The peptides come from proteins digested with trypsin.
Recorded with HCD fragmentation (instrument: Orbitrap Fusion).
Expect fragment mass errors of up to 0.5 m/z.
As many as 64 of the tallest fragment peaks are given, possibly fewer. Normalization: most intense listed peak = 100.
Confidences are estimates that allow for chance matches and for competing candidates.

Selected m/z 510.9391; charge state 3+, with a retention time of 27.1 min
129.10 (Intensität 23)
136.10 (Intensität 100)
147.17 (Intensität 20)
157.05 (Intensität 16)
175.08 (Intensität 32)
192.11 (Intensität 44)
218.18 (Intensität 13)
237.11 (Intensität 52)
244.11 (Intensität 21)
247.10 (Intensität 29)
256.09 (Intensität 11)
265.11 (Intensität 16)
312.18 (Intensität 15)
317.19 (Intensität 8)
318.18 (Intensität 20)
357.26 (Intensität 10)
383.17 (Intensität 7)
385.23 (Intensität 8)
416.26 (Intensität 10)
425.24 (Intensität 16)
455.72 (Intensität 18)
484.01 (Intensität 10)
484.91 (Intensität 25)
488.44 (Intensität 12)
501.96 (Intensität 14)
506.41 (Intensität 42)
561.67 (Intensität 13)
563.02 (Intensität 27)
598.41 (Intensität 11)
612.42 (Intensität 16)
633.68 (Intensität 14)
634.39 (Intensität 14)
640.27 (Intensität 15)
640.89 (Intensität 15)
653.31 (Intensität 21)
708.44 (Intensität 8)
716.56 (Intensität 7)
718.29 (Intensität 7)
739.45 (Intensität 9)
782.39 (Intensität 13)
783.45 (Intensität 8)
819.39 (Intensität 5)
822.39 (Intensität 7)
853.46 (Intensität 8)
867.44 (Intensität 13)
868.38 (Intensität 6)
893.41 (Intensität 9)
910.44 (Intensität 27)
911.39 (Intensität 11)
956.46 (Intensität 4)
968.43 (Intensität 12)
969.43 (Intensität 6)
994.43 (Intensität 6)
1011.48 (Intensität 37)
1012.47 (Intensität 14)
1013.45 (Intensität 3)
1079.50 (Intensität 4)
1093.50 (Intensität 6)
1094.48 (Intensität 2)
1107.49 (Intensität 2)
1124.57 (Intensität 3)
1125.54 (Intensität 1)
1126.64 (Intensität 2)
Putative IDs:
#1 YTAAITGAEGK[Carbamyl]IHR	highly likely
Molecular formula: C66H107N21O21
Calculated monoisotopic mass: 1529.7950 Da
Precursor mass error: +0.3 ppm
Order not shown by the fragments: Y1-T2, G10-K11
Marked peaks: 136.10 is immonium Y; 157.05 is y1-H2O or y2²⁺; 175.08 is y1; 237.11 is a2; 247.10 is b2-H2O; 265.11 is b2; 312.18 is y2; 425.24 is y3; 455.72 is y8²⁺; 506.41 is y9²⁺; 563.02 is y10²⁺; 598.41 is y11²⁺; 633.68 is y12²⁺; 653.31 is y5; 782.39 is y6; 783.45 is y6 M+1; 853.46 is y7; 893.41 is y8-NH3; 910.44 is y8; 911.39 is y8 M+1; 994.43 is y9-NH3; 1011.48 is y9; 1012.47 is y9 M+1; 1124.57 is y10; 1125.54 is y10 M+1